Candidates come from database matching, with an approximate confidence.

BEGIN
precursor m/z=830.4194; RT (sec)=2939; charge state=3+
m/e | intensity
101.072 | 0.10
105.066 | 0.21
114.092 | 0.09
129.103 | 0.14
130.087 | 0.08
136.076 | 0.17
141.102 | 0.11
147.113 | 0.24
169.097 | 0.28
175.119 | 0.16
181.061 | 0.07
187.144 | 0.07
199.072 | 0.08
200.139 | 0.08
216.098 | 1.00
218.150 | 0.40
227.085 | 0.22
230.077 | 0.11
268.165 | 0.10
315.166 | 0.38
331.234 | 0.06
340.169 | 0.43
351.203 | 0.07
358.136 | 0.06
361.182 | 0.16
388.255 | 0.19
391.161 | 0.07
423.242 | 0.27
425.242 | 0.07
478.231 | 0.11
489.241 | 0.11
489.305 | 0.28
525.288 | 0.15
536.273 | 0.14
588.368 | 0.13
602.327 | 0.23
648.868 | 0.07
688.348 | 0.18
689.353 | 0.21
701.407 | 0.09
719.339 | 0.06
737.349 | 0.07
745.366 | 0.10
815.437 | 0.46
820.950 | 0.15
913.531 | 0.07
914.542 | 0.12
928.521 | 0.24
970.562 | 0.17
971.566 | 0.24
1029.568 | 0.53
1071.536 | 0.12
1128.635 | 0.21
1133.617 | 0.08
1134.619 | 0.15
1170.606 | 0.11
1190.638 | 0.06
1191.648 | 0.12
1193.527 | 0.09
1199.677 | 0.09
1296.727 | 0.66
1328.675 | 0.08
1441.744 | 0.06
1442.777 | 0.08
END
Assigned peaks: y1+ +R (175.119); y3+ +GE (361.182); y4+ +Q (489.241); y5+ +L (602.327); y6++ +V (351.203); y7+ +N (815.437); y8+ +I (928.521); y9+ +T (1029.568); y10+ +V (1128.635); y11+ +A (1199.677); y12+ +P (1296.727); y12++ (648.868); b2+ +SQ (216.098); b3+ +V (315.166); b4+ +Y (478.231); b7+ +STA (737.349); b2-NH3+ (199.072); b7-H2O+ (719.339); int PA-CO (141.102); int PA (169.097); int DN (230.077); int PAV (268.165); int DNQ (358.136); imm Q (101.072); imm Y (136.076)
What it could be:
1. SQVYSTAVDNQPAVTINVLQGER (0.90)
Mods: none | Formula: C106H173N31O38 | Monoisotopic mass: 2488.2558 Da | Cleavages seen: 15 of 22 | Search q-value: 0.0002 | Order taken from the database: S1-Q2, S5-A7, V8-Q11, G21-E22

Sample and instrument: The peptides come from proteins digested with trypsin. The peptide ions were fragmented by HCD; the mass spectrometer was Q Exactive HF.